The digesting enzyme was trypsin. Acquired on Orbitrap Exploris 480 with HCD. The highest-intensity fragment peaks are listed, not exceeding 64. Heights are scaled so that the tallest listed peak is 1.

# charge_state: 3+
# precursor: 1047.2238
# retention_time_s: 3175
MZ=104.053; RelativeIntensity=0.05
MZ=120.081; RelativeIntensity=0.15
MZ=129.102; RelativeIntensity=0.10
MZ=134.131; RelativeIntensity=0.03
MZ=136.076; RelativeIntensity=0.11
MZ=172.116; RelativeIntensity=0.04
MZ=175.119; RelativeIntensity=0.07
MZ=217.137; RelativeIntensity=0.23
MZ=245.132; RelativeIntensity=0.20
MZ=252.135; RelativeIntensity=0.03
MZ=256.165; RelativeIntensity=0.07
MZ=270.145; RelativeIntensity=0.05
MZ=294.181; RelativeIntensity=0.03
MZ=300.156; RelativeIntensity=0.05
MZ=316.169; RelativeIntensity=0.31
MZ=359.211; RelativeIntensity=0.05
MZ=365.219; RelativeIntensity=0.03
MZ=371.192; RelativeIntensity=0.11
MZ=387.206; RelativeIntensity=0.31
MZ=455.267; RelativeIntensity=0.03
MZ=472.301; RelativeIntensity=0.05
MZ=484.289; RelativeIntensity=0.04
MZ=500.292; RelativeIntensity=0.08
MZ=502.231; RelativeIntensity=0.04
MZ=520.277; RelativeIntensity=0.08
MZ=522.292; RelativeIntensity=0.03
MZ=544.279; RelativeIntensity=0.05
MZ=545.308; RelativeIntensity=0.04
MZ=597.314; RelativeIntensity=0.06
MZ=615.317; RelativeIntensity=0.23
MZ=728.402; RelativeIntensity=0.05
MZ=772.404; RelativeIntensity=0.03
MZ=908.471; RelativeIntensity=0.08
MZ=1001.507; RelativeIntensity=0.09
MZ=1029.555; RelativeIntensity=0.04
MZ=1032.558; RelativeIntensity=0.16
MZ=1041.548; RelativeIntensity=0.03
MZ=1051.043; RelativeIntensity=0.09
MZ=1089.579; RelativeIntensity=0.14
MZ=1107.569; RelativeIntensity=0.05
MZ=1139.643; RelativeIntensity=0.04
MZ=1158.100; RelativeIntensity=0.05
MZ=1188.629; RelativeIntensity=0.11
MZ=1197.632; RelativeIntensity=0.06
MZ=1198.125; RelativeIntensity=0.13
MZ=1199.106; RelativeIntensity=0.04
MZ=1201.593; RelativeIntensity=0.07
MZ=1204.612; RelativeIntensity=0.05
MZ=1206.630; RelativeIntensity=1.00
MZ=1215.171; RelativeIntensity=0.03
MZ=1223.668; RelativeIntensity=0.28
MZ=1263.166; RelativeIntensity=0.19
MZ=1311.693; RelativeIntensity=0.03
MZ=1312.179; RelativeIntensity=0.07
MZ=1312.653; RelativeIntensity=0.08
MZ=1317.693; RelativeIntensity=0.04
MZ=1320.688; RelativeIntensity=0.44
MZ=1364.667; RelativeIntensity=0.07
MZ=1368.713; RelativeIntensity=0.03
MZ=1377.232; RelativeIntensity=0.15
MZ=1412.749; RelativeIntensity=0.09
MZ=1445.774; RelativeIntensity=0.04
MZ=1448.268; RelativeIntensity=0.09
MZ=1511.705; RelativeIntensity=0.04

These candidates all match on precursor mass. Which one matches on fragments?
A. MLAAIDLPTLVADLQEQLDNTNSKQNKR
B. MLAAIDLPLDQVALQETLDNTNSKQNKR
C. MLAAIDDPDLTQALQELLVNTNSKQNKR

MLAAIDLPTLVADLQEQLDNTNSKQNKR, choice A. A count of matched b and y ions gives 22 for A, 18 for B and 14 for C.

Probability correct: 99%
Assigned peaks: 1206.63 y21(2+); 1320.69 y23(2+); 387.21 b4; 316.17 b3; 615.32 b6; 217.14 a2; 245.13 b2; 1263.17 y22(2+); 1377.23 y24(2+); 1089.58 y9; 1198.13 y21-NH3(2+); 371.19 internal LQE; 1051.04 y18(2+); 1001.51 y17(2+); 1412.75 y25(2+); 1448.27 y26(2+); 908.47 y15(2+); 500.29 b5; 1312.18 y23-NH3(2+); 175.12 y1; 256.17 internal LAA; 597.31 b6-H2O; 1197.63 y21-H2O(2+); 359.21 a4; 1107.57 y19(2+); 104.05 immonium M; 1158.10 y20(2+); 728.40 b7; 300.16 internal AID; 1204.61 y10; 1317.69 y11; 545.31 y4; 1368.71 y24-NH3(2+); 1311.69 y23-H2O(2+); 1041.55 precursor-NH3(3+)